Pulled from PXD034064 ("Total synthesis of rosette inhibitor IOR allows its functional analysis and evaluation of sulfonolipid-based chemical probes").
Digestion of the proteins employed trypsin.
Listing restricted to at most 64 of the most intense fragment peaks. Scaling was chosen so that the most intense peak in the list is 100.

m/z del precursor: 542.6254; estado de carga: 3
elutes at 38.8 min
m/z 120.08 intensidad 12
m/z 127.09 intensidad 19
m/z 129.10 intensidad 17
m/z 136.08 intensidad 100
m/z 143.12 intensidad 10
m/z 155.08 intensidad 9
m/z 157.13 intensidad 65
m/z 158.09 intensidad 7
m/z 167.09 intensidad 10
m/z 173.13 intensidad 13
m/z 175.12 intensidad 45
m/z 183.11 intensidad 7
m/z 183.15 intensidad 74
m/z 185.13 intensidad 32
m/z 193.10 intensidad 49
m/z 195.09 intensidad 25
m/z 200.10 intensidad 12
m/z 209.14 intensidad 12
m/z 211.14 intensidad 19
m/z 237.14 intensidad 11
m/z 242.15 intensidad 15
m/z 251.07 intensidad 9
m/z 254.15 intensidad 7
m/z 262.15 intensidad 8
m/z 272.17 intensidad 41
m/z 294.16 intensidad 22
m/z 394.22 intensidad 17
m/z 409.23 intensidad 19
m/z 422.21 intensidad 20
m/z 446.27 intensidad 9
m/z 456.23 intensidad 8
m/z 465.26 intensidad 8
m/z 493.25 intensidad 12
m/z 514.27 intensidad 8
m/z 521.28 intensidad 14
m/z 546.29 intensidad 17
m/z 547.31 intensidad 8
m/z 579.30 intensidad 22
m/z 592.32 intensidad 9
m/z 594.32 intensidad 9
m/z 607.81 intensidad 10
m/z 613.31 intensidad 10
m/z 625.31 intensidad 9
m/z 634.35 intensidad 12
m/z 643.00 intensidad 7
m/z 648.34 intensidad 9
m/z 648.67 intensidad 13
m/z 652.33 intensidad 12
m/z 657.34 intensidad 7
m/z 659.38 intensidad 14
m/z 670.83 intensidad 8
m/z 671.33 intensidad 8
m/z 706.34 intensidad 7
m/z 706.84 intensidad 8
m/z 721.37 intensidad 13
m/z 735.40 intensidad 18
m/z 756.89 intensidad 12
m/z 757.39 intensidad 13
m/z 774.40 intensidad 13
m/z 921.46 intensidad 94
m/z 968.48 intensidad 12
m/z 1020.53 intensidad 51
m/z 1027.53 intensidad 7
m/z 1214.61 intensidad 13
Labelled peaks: a2 = 157.13, y1-NH3 = 158.09, y1 = 175.12, b2 = 185.13, int AGA = 200.10, b3 = 242.15, y2 = 262.15, int VGH = 294.16, y4 = 446.27, y5 = 547.31, y11^2+ = 579.30, y12^2+ = 607.81, y6 = 634.35, y13-H2O^2+ = 648.34, y13^2+ = 657.34, y15^2+ = 721.37, y7 = 735.40, y16^2+ = 756.89, y16^2+ iso1 = 757.39, y9 = 921.46, y10 = 1020.53, y12 = 1214.61
Suggested sequence: IAGAVGHVGETSTALSR
Probability: 99%
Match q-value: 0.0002
Neutral mass: 1624.854 Da